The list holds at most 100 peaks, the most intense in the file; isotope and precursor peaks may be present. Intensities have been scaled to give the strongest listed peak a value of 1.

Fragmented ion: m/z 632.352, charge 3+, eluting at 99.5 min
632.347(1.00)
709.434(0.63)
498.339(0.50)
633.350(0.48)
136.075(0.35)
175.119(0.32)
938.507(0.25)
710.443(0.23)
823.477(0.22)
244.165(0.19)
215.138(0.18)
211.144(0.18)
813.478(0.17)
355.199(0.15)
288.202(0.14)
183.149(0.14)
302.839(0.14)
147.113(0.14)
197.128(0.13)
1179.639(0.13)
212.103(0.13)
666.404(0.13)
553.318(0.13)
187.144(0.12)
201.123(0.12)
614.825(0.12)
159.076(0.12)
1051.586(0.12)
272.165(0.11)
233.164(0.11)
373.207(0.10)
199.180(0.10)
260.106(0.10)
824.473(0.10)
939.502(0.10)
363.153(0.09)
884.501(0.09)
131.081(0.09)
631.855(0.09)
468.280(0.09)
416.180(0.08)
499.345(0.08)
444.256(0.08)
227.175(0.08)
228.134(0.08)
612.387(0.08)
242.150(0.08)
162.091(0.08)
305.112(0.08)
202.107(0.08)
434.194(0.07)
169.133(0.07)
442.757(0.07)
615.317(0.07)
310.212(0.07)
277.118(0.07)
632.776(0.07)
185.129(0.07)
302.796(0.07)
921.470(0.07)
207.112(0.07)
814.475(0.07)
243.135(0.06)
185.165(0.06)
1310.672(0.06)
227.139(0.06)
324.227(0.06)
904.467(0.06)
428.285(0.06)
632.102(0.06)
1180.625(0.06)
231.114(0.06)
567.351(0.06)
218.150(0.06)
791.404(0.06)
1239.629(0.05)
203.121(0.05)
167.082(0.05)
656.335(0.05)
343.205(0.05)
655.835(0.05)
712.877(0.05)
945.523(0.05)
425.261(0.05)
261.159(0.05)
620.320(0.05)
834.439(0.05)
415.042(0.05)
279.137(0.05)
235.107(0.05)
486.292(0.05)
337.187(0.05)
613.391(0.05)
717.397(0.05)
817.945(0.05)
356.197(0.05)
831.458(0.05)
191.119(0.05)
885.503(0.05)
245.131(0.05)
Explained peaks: 131.081 is a2 | 159.076 is b2 | 175.119 is y1 | 242.150 is int(GAL) | 244.165 is a3 | 260.106 is int(MGA) | 288.202 is y2 | 324.227 is int(PIL) | 355.199 is b4-H2O | 373.207 is b4 | 468.280 is b5-H2O | 486.292 is b5 | 498.339 is y4 | 499.345 is y4 13C | 567.351 is b6-H2O | 612.387 is y5 | 613.391 is y5 13C | 632.347 is prec^3 | 709.434 is y6 | 710.443 is y6 13C | 823.477 is y7 | 824.473 is y7 13C | 921.470 is y8-NH3 | 938.507 is y8 | 939.502 is y8 13C | 1051.586 is y9 | 1179.639 is y11 | 1310.672 is y12
Leading candidate: SALTLVMGALDNPNPILR
ID confidence: 99%
Molecular formula: C83H143N23O25S
Monoisotopic mass: 1894.0346 Da
Matched intensity: 45%
Backbone bonds with an ion: 13 of 17
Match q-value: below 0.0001
Residues whose order the peaks leave open: S1-A2, L3-T4, G8-A9, P15-I16

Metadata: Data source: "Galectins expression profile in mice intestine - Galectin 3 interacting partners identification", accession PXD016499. Species sampled: Mus musculus. The sample: strain: C57BL/6; material: jejunum enterocytes. Proteolysis: trypsin. Fragmentation type: HCD.